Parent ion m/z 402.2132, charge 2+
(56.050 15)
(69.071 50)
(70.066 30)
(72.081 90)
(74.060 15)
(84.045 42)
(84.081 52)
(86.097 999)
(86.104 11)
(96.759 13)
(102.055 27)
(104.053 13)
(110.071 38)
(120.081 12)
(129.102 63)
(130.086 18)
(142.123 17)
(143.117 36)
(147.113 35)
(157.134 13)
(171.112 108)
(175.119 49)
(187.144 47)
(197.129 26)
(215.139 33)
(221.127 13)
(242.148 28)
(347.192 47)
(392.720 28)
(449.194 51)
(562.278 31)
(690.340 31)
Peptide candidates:
#1 IGALC[+57.0215]NR	strong
Mods: carbamidomethylation on C5
Formula: C32H58N12O10S
Mass error: -0.1 ppm
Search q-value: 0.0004
Marked peaks: {"Imm-L/I": 86.097, "b2": 171.112, "y3": 449.194, "y1": 175.119, "a2": 143.117, "y4": 562.278, "y6": 690.340, "b3": 242.148}

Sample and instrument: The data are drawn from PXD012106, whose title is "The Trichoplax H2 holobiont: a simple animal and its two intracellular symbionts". Material from Trichoplax sp. H2 was analysed. Metaproteomics of whole Trichoplax H2 animals hosting two intracellular bacterial symbionts. Pooled samples of 10 or 30 individuals were analysed to characterise symbiont physiology. No experimental contrast between conditions is designed. Sample conditions: material: whole animals. Proteins were cut into peptides with trypsin. Instrument: Q Exactive, HCD.